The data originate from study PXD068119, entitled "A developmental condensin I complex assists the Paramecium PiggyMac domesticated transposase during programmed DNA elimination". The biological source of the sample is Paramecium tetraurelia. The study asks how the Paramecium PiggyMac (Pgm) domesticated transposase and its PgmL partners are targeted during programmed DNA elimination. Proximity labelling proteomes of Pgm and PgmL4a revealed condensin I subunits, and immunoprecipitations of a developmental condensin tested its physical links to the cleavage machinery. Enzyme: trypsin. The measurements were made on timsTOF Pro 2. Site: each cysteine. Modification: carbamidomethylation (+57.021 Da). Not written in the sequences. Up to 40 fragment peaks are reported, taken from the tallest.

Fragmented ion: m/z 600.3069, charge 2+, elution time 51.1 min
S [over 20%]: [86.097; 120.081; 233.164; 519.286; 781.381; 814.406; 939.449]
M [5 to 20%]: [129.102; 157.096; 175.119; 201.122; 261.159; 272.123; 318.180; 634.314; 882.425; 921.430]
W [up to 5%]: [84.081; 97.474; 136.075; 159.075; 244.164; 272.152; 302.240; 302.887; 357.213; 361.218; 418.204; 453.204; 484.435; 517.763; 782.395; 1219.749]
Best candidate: FLGTFDSASVR
Confidence: high, 99%
Also possible: none in contention
Molecular formula: C54H82N14O17 | Precursor mass error: +0.8 ppm | Intensity explained: 72% | Backbone bonds with an ion: 7 of 10 | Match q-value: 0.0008
Peak identities: 86.10 is immonium L/I, 120.08 is immonium F, 159.08 is internal-GT, 175.12 is y1, 233.16 is a2, 261.16 is b2, 318.18 is b3, 361.22 is y3, 517.76 is y10-H2O^2, 519.29 is y5, 634.31 is y6, 781.38 is y7, 882.43 is y8, 939.45 is y9